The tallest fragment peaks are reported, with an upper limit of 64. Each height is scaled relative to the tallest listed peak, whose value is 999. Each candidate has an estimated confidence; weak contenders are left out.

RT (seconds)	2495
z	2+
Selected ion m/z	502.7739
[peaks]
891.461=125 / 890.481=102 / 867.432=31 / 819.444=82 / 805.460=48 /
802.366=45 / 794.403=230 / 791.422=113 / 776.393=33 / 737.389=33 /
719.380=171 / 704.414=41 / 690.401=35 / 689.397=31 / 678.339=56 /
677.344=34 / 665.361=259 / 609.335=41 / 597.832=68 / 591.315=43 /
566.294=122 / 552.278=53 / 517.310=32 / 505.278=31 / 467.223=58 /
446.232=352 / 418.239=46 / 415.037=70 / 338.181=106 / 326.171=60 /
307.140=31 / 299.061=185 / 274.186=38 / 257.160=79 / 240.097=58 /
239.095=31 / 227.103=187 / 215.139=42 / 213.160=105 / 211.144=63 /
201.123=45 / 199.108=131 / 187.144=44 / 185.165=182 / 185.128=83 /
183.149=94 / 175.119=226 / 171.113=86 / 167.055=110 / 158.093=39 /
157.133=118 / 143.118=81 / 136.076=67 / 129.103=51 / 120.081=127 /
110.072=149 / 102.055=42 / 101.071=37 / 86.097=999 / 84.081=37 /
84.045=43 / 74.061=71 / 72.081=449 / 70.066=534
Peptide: LPEVVEYR
Reliability: almost certain
Runners-up: none
Elemental formula: C46H73N11O14; Monoisotopic mass: 1003.5338 Da; Cleavages seen: 7 of 7; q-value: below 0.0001
Peak assignments:
* 70.066 = imm. P
* 72.081 = imm. V
* 84.045 = imm. E-H2O
* 86.097 = imm. L/I
* 102.055 = imm. E
* 136.076 = imm. Y
* 158.093 = y1-NH3
* 175.119 = y1
* 183.149 = a2
* 199.108 = int. PE-CO
* 211.144 = b2
* 227.103 = int. PE
* 326.171 = int. PEV
* 338.181 = y2
* 446.232 = y7²⁺
* 467.223 = y3
* 566.294 = y4
* 665.361 = y5
* 776.393 = y6-H2O
* 794.403 = y6
* 891.461 = y7

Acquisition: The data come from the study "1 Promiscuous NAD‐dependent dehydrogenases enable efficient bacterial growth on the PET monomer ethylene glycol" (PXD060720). Sampled organism(s): Paracoccus denitrificans SD1. Recorded for this sample: material: cells. Enzyme: trypsin. Instrument: Orbitrap Exploris 480; fragmentation: HCD.